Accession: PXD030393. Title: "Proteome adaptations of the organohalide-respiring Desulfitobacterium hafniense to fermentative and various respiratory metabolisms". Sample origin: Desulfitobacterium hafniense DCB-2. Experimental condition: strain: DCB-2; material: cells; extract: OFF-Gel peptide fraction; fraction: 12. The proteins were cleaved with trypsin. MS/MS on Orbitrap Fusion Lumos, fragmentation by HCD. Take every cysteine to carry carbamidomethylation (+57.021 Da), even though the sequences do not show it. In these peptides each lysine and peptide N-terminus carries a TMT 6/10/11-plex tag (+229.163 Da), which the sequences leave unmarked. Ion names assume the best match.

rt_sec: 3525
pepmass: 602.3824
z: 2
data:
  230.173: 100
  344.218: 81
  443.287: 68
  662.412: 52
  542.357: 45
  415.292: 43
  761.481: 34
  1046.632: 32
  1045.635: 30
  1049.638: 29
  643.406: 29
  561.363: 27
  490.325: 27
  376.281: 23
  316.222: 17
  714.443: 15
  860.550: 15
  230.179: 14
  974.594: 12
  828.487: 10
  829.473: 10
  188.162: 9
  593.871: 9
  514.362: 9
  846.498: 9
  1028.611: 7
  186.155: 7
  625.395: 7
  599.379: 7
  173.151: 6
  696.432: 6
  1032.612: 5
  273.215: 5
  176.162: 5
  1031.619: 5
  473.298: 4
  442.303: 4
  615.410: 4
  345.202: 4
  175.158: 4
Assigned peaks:
376.28  y1
490.33  y2
561.36  y3
662.41  y4
761.48  y5
860.55  y6
344.22  b1
443.29  b2
542.36  b3
643.41  b4
714.44  b5
828.49  b6
473.30  y2-NH3
625.40  b4-H2O
696.43  b5-H2O
316.22  a1
415.29  a2
514.36  a3
615.41  a4
593.87  parent-NH3++
230.17  whole tag
Call: NVVTANK (0.99)
Formula: C47[13C]8H96N12[15N]2O15; Calculated monoisotopic mass: 1202.7389 Da; Intensity explained: 75%; Bond coverage: 6 of 6; From protein: Homoserine dehydrogenase (Dhaf_2479, B8FU93); Species: Desulfitobacterium hafniense; Measured neutral mass: 1202.750 Da; Residues the ladder does not order: none